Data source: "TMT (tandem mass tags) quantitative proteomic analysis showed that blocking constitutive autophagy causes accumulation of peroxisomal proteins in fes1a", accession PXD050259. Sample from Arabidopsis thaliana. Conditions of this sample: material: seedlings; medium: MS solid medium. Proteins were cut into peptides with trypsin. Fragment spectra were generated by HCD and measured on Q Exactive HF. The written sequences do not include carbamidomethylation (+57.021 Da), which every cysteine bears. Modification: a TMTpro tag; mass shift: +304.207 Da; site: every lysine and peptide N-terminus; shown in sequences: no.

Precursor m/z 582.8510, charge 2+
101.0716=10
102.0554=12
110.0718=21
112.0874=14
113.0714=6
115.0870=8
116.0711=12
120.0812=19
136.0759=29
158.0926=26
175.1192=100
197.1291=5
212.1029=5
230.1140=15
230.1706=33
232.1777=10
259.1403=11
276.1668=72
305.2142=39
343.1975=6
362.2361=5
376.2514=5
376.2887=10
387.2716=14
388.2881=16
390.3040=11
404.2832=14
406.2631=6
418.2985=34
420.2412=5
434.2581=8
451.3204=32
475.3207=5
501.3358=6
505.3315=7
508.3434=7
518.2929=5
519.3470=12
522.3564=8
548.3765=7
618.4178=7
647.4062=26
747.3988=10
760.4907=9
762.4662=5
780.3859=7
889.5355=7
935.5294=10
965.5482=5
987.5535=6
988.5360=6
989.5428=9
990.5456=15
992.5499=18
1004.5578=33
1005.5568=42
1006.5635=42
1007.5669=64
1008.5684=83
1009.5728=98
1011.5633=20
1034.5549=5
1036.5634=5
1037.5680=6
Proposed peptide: LTQLETR
Est. probability: 99%
PTMs: only the fixed ones | Formula: C44[13C]7H90N12[15N]2O16 | Monoisotopic mass: 1163.6835 Da | Precursor mass error: +3.4 ppm | Bonds covered: 6 of 6 | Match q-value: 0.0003 | Precursor neutral mass: 1163.687 Da
Annotated peaks: {"175.12": "y1", "276.17": "y2", "518.29": "y4", "747.40": "y6", "418.30": "b1", "519.35": "b2", "647.41": "b3", "760.49": "b4", "889.54": "b5", "158.09": "y1-NH3", "259.14": "y2-NH3", "501.34": "b2-H2O", "390.30": "a1", "343.20": "int. TQL", "101.07": "imm Q", "102.06": "imm E", "112.09": "imm R-NH3", "305.21": "tag ion"}